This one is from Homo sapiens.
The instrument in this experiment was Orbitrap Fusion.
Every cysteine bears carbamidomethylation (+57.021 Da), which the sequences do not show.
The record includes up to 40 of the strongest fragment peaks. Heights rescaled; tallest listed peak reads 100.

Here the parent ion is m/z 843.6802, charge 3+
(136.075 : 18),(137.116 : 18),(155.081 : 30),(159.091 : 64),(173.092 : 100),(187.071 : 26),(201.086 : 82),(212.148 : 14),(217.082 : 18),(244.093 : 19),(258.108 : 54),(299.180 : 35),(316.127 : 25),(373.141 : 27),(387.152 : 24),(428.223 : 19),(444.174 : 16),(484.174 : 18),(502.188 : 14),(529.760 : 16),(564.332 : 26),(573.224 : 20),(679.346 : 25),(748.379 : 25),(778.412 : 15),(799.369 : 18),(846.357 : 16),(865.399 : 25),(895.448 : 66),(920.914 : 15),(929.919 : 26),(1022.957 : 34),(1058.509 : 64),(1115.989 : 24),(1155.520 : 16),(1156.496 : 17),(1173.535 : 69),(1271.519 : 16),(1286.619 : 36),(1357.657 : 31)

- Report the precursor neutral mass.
  By the relation M = (m/z − 1.00728) × 3, M is 2528.019 Da.

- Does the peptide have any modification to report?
  Yes, list phosphorylation on S15, a heavy SILAC label on K17 and a heavy SILAC label on K21.

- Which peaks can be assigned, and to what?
  212.15 (y2 +GK(+8.01)) | 299.18 (y3 +S) | 428.22 (y4 +E) | 564.33 (y5 +K(+8.01)) | 846.36 (y7 +S(+79.97)D) | 1156.50 (y9 +YF) | 1271.52 (y10 +D) | 201.09 (b2 +AE) | 258.11 (b3 +G) | 387.15 (b4 +E) | 573.22 (b5 +W) | 137.12 (y1-H2O) | 748.38 (y7-H3PO4) | 895.45 (y8-H3PO4) | 1058.51 (y9-H3PO4) | 529.76 (y9-H3PO4 2+) | 1173.54 (y10-H3PO4) | 1286.62 (y11-H3PO4) | 1357.66 (y12-H3PO4) | 865.40 (y15-H3PO4 2+) | 929.92 (y16-H3PO4 2+) | 1022.96 (y17-H3PO4 2+) | 1115.99 (y19-H3PO4 2+) | 173.09 (a2) | 187.07 (EG internal) | 217.08 (ES internal) | 244.09 (DQ internal) | 316.13 (EW internal) | 373.14 (EDQ internal) | 444.17 (DQEA internal) | 502.19 (EGEW internal) | 136.08 (Imm-Y) | 159.09 (Imm-W)

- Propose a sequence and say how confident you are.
  AEGEWEDQEALDYFS(+79.97)DK(+8.01)ESGK(+8.01)
ID confidence: almost certain, 99%

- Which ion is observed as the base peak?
  You are looking at a2 at m/z 173.092, which corresponds to the first 2 residues (AE), charge 1+, minus CO.

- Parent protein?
  Bcl-2-associated transcription factor 1 (BCLAF1, Q9NYF8), residues 371 to 391.

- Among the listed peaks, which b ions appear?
  b2, b3, b4 and b5.